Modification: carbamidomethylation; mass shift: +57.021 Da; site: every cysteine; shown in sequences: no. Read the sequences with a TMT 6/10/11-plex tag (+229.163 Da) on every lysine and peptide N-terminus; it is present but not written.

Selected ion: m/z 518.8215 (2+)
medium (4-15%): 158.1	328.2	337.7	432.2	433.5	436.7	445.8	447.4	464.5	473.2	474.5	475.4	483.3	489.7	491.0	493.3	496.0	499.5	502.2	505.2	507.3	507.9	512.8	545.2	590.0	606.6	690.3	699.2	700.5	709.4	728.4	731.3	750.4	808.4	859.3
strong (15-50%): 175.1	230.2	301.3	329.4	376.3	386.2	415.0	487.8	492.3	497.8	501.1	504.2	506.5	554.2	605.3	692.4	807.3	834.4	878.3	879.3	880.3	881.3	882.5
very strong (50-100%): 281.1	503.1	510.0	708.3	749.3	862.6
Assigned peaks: 175.1 y1, 432.2 y4, 545.2 y5, 708.3 y6, 329.4 b1, 492.3 b2, 605.3 b3, 692.4 b4, 749.3 b5, 862.6 b6, 158.1 y1-NH3, 328.2 y3-NH3, 690.3 y6-H2O, 731.3 b5-H2O, 301.3 a1, 510.0 prec-H2O++, 493.3 b2 iso1, 709.4 y6 iso1, 750.4 b5 iso1
First choice: VYLSGLR (99%)
Monoisotopic mass: 1035.6280 Da
Error: +0.5 ppm
Matched intensity: 40%
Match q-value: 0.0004
Taxon: Homo sapiens
Residues whose order the peaks leave open: none

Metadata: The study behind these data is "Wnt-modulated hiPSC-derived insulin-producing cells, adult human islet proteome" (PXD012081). The sample was prepared from Homo sapiens. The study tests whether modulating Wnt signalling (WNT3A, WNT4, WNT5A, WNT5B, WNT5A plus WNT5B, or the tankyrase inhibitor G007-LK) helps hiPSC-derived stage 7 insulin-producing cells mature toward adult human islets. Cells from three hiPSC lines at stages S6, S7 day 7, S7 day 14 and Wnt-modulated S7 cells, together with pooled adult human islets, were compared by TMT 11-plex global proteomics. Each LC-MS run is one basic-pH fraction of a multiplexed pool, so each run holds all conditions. Experimental condition: run type: fraction series; material: hiPSC-derived pancreatic endocrine cells and adult pancreatic islets (mixed in TMT pool); extract: basic pH reversed-phase peptide fraction. Peptides were generated by digestion with trypsin. The peptide ions were fragmented by CID; the mass spectrometer was Orbitrap Fusion. MS2 resolution: low (0.5 m/z tolerance).